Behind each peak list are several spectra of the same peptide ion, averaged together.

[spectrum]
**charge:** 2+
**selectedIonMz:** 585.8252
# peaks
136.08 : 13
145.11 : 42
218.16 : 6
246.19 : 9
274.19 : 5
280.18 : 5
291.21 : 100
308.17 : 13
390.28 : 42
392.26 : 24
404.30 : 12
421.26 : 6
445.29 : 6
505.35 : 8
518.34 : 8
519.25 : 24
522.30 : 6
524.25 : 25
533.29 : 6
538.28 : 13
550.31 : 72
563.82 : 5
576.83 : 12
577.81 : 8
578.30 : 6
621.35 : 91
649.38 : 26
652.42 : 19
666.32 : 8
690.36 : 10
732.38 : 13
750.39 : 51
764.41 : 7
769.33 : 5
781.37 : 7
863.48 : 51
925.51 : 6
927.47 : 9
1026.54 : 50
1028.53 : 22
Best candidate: (itraq4)-YIEAC(cam)VK(itraq4) (high)
Modified residues: an iTRAQ 4-plex tag on the N-terminus, carbamidomethylation on C5 and an iTRAQ 4-plex tag on K7
Monoisotopic mass: 1169.6358 Da
Ion assignments: {"136.08": "Imm-Y", "145.11": "intact tag", "274.19": "y1-NH3", "280.18": "a1", "291.21": "y1", "308.17": "b1", "390.28": "y2", "421.26": "b2", "522.30": "a3", "533.29": "y3-NH3", "576.83": "precursor-H2O 2+", "732.38": "y5-H2O", "750.39": "y5", "781.37": "b5", "863.48": "y6"}

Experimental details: The analysed material came from Plasmodium falciparum. Acquired with HCD fragmentation.